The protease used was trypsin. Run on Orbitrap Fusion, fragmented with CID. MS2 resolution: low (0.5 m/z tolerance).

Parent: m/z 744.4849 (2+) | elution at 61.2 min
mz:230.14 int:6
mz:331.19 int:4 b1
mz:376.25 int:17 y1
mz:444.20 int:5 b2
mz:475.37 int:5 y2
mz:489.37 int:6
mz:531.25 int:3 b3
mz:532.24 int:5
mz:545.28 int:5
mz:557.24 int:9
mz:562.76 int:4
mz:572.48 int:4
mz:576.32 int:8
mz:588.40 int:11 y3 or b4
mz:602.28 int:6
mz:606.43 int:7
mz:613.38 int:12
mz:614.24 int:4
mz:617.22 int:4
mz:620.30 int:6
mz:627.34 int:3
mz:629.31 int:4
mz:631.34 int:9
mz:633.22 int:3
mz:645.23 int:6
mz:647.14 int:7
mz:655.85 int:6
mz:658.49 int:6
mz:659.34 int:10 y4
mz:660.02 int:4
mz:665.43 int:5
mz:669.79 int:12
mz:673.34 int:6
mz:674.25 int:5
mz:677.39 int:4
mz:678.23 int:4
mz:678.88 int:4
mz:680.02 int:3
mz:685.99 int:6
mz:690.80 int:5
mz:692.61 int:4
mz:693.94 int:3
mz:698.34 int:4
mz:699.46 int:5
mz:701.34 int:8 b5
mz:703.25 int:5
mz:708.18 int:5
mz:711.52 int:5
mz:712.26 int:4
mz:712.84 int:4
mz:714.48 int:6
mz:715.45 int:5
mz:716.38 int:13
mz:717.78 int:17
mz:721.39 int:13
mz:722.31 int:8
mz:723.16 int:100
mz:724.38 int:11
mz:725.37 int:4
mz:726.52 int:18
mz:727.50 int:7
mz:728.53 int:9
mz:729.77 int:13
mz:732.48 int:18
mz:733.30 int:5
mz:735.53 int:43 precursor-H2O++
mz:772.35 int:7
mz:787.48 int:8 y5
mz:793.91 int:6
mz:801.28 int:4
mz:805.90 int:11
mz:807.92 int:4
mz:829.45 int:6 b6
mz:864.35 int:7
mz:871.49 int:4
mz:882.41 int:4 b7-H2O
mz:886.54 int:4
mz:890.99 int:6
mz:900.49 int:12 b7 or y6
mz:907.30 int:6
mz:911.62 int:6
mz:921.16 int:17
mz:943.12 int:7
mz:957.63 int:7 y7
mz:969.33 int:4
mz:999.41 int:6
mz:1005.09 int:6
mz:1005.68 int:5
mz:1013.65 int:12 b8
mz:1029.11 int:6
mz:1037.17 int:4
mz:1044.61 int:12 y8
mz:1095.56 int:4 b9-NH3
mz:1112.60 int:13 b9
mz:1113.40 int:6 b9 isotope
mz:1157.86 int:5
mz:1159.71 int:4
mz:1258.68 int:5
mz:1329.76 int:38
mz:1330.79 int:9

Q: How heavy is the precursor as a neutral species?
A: The m/z less the proton mass (1.00728), all multiplied by 2, is 1486.955 Da.

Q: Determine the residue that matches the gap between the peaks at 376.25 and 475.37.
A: The spacing of 99.12 matches valine (V), whose residue mass is 99.07.

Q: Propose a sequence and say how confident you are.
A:
#1 (tmt)-TISGIQALVK(tmt) | almost certain

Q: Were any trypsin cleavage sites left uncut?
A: No missed sites.

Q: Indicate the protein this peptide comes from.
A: L-cystine-binding protein TcyJ (tcyJ, P0AEM9), residues 125 to 134.

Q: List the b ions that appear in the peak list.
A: b1, b2, b3, b5, b6, b8 and b9.